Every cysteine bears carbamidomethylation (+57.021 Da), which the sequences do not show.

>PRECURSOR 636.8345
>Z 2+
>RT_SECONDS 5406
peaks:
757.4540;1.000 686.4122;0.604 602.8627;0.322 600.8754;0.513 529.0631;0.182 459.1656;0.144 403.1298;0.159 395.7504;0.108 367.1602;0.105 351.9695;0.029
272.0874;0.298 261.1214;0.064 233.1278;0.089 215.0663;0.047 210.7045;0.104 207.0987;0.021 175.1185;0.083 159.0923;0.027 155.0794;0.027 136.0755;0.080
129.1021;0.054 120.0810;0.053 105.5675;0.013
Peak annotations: 175.1185 -> y1 | 215.0663 -> b2 | 272.0874 -> b3 | 403.1298 -> b4 | 686.4122 -> y6 | 757.4540 -> y7
Peptide: (+27.99)-DAGMIAGLEVLR (high)
Mods: formylation on the N-terminus | Calculated mass: 1271.6544 Da | Precursor mass error: +0.1 ppm | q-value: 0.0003

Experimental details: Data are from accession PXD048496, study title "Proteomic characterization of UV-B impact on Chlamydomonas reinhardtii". Source organism: Chlamydomonas reinhardtii. The sample: material: cells, membrane-enriched pellet; treatment: UV-B; time: 16 h; medium: High Salt Medium. The digesting enzyme was trypsin. Spectra were acquired on Q Exactive HF.